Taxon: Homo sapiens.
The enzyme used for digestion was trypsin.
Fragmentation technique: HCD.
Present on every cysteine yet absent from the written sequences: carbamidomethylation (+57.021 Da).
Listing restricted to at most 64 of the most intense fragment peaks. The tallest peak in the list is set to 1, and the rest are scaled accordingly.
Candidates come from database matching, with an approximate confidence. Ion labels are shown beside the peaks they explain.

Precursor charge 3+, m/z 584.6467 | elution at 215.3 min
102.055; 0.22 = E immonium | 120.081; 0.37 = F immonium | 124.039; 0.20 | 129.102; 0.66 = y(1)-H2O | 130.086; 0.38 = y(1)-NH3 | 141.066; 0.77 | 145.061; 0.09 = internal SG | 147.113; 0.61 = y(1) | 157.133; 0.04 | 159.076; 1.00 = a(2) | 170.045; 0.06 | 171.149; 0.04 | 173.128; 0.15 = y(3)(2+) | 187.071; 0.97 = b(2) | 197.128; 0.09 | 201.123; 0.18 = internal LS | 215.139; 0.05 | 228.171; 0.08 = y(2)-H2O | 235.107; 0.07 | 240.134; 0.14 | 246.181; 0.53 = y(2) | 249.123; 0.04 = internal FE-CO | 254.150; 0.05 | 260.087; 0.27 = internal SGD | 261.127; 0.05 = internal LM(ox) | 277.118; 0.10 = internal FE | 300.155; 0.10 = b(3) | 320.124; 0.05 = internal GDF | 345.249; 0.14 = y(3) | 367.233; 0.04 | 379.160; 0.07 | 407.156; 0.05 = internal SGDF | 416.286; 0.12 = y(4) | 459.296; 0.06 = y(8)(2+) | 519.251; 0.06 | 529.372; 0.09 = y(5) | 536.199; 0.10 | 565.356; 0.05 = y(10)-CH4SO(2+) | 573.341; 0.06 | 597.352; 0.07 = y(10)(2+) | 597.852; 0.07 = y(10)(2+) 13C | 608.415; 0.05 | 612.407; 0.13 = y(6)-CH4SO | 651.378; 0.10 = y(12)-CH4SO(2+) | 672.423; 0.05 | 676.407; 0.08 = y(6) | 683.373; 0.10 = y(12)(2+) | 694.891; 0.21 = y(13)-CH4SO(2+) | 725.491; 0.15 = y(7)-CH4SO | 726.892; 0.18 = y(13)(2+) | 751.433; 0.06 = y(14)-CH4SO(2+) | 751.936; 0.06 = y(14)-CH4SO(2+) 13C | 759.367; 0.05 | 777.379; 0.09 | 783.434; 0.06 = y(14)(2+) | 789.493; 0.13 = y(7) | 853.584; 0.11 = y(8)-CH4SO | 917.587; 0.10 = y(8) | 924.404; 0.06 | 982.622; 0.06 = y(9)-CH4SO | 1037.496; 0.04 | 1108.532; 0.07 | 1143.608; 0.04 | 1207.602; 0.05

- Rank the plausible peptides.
  GELSGDFEKLM(ox)LAVVK (prob. 0.99)

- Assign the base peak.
  For m/z 159.076, the assignment is a(2): the first 2 residues (GE), charge 1+, minus CO.

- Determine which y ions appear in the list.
  y1, y2, y3, y4, y5, y6, y7, y8, y10, y12, y13 and y14.

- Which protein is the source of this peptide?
  Annexin A6 (ANXA6, P08133), residues 232 to 247.